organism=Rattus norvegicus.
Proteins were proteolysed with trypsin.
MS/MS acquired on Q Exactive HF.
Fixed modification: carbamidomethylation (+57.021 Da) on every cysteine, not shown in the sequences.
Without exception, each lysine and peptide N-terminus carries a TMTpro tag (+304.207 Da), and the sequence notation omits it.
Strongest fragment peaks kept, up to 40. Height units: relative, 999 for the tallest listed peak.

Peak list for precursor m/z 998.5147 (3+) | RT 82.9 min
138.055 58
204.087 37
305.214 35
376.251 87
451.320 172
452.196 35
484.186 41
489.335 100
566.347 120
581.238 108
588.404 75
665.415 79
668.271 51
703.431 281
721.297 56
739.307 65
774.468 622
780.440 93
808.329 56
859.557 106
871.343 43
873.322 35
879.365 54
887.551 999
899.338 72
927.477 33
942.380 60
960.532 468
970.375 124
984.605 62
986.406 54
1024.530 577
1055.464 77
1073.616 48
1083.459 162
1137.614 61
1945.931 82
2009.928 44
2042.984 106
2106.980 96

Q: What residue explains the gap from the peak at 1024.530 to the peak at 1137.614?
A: The residue mass of leucine or isoleucine (L/I) is 113.084, which matches the gap of 113.084.

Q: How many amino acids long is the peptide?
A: Residue count: 22.

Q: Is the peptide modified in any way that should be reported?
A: Yep: oxidation on M18.

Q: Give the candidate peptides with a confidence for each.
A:
1. AIVDALPPPCESACALPM[Oxidation]DVDK [99%]

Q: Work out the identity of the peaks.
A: 451.320 = y1, 566.347 = y2, 665.415 = y3, 780.440 = y4, 927.477 = y5, 1024.530 = y6, 1137.614 = y7, 2009.928 = y15, 2106.980 = y16, 376.251 = b1, 489.335 = b2, 588.404 = b3, 703.431 = b4, 774.468 = b5, 887.551 = b6, 984.605 = b7, 960.532 = y6-CH4SO, 1073.616 = y7-CH4SO, 1945.931 = y15-CH4SO, 2042.984 = y16-CH4SO, 859.557 = a6, 452.196 = int(PPPC), 484.186 = int(PPCE), 581.238 = int(PPPCE), 668.271 = int(PPPCES), 305.214 = cleaved tag

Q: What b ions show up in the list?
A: b1, b2, b3, b4, b5, b6 and b7.

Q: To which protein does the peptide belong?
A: inorganic diphosphatase (Ppa1, Q499R7), residues 303 to 324.

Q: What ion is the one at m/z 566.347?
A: m/z 566.347 is identified as y2, representing the last 2 residues (DK), charge 1+.